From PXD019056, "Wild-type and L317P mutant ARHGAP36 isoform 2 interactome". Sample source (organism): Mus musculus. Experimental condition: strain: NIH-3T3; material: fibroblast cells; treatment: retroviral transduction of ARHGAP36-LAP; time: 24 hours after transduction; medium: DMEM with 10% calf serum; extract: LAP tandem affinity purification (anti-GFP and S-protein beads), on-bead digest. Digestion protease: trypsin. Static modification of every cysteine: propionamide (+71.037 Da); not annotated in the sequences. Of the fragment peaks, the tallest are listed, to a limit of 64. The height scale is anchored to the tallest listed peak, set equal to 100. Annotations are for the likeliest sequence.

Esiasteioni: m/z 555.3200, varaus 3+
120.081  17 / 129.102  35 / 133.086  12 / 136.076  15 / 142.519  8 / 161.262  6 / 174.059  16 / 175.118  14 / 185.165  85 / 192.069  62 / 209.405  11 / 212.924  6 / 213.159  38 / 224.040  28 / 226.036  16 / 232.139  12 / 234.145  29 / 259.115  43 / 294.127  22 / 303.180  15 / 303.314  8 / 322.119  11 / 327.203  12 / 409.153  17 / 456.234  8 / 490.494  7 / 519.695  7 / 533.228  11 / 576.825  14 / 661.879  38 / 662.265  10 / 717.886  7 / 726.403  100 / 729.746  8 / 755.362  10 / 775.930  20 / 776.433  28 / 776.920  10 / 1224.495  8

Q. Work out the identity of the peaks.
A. 175.118 (y1) | 303.180 (y2) | 755.362 (y6) | 456.234 (y7 2+) | 576.825 (y9 2+) | 661.879 (y11 2+) | 726.403 (y12 2+) | 775.930 (y13 2+) | 213.159 (b2) | 717.886 (y12-NH3 2+) | 185.165 (a2) | 776.433 (y13 2+ M+1)

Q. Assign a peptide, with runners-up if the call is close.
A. IVEGILKRPPEEQR 99%

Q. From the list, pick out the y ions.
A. y1, y2, y6, y7, y9, y11, y12 and y13.

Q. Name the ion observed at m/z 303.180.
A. The peak at m/z 303.180 is the ion y2, which here means the last 2 residues (QR), charge 1+.

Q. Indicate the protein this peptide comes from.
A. Elongin-B (Elob, P62869), residues 30 to 43.